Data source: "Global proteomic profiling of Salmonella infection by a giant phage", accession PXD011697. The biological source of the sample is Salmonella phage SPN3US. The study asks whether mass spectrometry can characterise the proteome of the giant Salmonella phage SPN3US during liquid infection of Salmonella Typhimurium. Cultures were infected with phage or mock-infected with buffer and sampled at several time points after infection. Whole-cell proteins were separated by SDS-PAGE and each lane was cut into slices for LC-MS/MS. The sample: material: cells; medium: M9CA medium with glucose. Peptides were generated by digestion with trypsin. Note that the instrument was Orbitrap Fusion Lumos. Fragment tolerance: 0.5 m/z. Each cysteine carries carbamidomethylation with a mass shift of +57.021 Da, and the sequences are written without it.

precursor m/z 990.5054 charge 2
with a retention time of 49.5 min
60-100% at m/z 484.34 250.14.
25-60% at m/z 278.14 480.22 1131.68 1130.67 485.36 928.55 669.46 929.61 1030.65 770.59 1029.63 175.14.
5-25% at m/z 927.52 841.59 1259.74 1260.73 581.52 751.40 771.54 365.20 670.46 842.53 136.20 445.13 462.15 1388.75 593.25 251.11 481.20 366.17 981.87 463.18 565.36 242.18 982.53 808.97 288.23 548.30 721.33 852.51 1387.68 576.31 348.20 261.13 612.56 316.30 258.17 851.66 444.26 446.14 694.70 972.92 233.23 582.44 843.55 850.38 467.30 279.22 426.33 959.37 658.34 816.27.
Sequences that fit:
1. NYSDLQETTSATGKPVLR (very strong, 99%)
PTMs: none
Theoretical neutral mass: 1978.9960 Da
Matched intensity: 67%
Cleavages seen: 15 of 17
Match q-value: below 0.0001
Observed mass: 1978.996 Da
Order not fixed by the main ion series: N1-Y2, P15-V16
Fragment annotation: 175.14 -> y1 | 288.23 -> y2 | 484.34 -> y4 | 612.56 -> y5 | 669.46 -> y6 | 770.59 -> y7 | 841.59 -> y8 | 928.55 -> y9 | 1029.63 -> y10 | 1130.67 -> y11 | 1259.74 -> y12 | 1387.68 -> y13 | 694.70 -> y13²⁺ | 751.40 -> y14²⁺ | 278.14 -> b2 | 365.20 -> b3 | 480.22 -> b4 | 593.25 -> b5 | 721.33 -> b6 | 850.38 -> b7 | 467.30 -> y4-NH3 | 261.13 -> b2-NH3 | 348.20 -> b3-NH3 | 462.15 -> b4-H2O | 576.31 -> b5-NH3 | 250.14 -> a2 | 565.36 -> a5 | 981.87 -> precursor-H2O²⁺ | 136.20 -> imm Y | 481.20 -> b4 M+1 | 485.36 -> y4 M+1 | 670.46 -> y6 M+1 | 842.53 -> y8 M+1 | 1260.73 -> y12 M+1